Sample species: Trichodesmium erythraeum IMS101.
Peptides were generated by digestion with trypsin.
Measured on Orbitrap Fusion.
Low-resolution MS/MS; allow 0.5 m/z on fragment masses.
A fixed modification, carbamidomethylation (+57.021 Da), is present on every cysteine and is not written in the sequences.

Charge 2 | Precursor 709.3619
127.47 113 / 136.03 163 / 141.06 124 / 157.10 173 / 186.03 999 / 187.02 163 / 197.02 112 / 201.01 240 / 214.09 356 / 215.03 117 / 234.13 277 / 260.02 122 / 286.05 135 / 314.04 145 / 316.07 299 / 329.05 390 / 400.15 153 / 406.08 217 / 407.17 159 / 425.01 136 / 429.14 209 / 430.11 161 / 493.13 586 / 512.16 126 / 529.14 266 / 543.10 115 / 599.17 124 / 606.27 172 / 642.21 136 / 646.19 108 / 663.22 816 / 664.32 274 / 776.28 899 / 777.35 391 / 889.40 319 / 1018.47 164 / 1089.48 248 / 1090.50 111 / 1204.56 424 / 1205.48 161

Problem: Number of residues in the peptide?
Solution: 14 residues.

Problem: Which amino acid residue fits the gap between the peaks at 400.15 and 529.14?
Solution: The distance between the peaks is 128.99, which fits the residue mass of glutamate (E), 129.04.

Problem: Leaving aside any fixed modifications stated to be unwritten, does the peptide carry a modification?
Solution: No, nothing to report.

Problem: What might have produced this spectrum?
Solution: NVDAEIIGISGDSK [0.99]

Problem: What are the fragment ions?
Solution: {"a2": 186.03, "b2-NH3": 197.02, "b2": 214.09, "y2": 234.13, "b3": 329.05, "b4": 400.15, "y4": 406.08, "y5": 493.13, "b5-NH3": 512.16, "b5": 529.14, "y6": 606.27, "b6": 642.21, "y7-NH3": 646.19, "y7": 663.22, "y7 iso1": 664.32, "y8": 776.28, "y8 iso1": 777.35, "y9": 889.40, "y10": 1018.47, "y11": 1089.48, "y11 iso1": 1090.50, "y12": 1204.56, "y12 iso1": 1205.48}

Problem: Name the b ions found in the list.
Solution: b2, b3, b4, b5 and b6.

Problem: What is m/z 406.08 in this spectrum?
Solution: m/z 406.08 = y4; the last 4 residues (GDSK), charge 1+.